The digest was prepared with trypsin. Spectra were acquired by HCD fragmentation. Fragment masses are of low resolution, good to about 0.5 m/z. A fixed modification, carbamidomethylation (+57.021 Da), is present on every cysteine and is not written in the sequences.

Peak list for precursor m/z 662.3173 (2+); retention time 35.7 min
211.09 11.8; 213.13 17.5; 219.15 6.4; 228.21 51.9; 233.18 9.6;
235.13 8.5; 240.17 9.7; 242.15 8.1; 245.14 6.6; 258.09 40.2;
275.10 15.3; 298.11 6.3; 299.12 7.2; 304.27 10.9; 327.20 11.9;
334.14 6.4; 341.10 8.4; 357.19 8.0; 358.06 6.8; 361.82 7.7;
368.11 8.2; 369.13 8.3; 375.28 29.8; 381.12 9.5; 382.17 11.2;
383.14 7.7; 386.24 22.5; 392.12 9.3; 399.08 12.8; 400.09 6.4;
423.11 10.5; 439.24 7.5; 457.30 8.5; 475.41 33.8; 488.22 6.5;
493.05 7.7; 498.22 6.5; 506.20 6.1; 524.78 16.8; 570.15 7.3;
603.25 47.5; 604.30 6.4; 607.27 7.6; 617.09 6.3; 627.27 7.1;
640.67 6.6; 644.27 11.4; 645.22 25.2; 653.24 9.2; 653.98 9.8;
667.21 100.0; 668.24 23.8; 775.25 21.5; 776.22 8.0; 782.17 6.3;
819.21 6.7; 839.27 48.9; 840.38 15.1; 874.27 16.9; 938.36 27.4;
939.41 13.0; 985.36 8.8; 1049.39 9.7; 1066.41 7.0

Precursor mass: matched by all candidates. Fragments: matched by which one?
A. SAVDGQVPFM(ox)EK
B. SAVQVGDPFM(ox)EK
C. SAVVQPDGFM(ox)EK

The peptide is SAVQVGDPFM(ox)EK (B). For the b and y ions, the match counts are 5 for A, 10 for B and 7 for C.

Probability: 99%
Peaks accounted for: y3 423.11, y4 570.15, y5 667.21, y6 782.17, y7 839.27, y8 938.36, y9 1066.41, b3 258.09, b4 386.24, y9-NH3 1049.39, b4-H2O 368.11, b4-NH3 369.13, a5 457.30, precursor-H2O++ 653.24, y5 iso1 668.24, y7 iso1 840.38, y8 iso1 939.41